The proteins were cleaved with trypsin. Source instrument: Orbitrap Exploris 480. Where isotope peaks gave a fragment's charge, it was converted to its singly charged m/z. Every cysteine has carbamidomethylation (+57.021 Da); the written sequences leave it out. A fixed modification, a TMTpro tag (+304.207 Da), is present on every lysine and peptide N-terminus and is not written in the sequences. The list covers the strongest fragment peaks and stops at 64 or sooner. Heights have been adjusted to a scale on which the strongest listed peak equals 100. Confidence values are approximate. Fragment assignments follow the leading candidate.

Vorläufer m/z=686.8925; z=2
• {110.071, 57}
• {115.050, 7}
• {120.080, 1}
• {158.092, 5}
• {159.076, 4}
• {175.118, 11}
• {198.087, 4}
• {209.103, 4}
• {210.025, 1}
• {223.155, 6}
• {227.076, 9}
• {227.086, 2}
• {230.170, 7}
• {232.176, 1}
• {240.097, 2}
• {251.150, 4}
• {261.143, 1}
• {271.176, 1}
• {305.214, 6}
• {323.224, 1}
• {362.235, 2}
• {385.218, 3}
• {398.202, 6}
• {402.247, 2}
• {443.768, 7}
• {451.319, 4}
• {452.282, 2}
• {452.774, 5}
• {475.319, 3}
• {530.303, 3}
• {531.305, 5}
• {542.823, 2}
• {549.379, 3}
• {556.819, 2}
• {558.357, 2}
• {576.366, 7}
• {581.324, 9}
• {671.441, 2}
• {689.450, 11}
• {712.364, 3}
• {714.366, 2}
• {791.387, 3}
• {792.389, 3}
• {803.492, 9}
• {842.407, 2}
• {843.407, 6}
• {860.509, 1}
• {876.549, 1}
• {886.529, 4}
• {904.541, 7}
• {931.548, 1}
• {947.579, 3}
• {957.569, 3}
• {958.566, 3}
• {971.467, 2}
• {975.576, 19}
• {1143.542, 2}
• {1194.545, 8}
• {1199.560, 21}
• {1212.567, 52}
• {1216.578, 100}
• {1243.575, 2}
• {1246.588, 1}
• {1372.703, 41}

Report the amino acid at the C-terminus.
Residue: glutamate (E).

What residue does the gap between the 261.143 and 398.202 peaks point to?
Difference 137.059, in line with histidine (H) (residue mass 137.059).

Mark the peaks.
y_2+ (261.143); y_3+ (398.202); b_1+ (362.235); b_2+ (475.319); b_3+ (576.366); b_4+ (689.450); b_5+ (803.492); b_6+ (904.541); b_7+ (975.576); b_8++ (556.819); b_3-H2O+ (558.357); b_4-H2O+ (671.441); b_6-H2O+ (886.529); b_7-H2O+ (957.569); a_6+ (876.549); a_7+ (947.579); immonium H (110.071); tag ion (305.214); b_7-H2O+ isotope (958.566)

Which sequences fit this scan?
GITINTAHIE [very high, 99%]

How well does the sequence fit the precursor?
The m/z should be 686.8914 in theory, so the error is +1.6 ppm.